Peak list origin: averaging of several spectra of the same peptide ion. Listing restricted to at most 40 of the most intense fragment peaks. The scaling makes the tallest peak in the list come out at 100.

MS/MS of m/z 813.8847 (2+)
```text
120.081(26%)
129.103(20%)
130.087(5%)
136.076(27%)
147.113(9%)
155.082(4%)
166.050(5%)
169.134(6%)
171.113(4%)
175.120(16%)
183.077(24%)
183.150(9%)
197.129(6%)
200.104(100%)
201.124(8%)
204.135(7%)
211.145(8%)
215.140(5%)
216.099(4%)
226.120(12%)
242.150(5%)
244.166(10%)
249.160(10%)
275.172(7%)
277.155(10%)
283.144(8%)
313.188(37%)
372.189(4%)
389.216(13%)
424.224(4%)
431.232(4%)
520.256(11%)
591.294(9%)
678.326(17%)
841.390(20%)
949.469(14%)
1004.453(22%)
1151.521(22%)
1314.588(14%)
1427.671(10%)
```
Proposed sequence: AQLYFYYSAMNAGK, probability 99%
Molecular formula: C76H107N17O21S
Calculated mass: 1625.7548 Da
Backbone bonds with an ion: 12 of 13
Protein: Thymidine kinase (tdk, P23331)
Organism: Escherichia coli
Fragment assignments:
```text
120.081(26%) [imm F]
129.103(20%) [y1-H2O]
130.087(5%) [y1-NH3]
136.076(27%) [imm Y]
147.113(9%) [y1]
155.082(4%) [unknown]
166.050(5%) [unknown]
169.134(6%) [unknown]
171.113(4%) [unknown]
175.120(16%) [unknown]
183.077(24%) [b2-NH3]
183.150(9%) [unknown]
197.129(6%) [unknown]
200.104(100%) [b2]
201.124(8%) [unknown]
204.135(7%) [y2]
211.145(8%) [unknown]
215.140(5%) [unknown]
216.099(4%) [unknown]
226.120(12%) [unknown]
242.150(5%) [int(QL)]
244.166(10%) [unknown]
249.160(10%) [int(LY-CO)]
275.172(7%) [y3]
277.155(10%) [int(LY)]
283.144(8%) [unknown]
313.188(37%) [b3]
372.189(4%) [y4-NH3]
389.216(13%) [y4]
424.224(4%) [int(LYF)]
431.232(4%) [unknown]
520.256(11%) [y5]
591.294(9%) [y6]
678.326(17%) [y7]
841.390(20%) [y8]
949.469(14%) [unknown]
1004.453(22%) [y9]
1151.521(22%) [y10]
1314.588(14%) [y11]
1427.671(10%) [y12]
```

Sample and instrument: Taxonomy: Escherichia coli. Ions fragmented via HCD.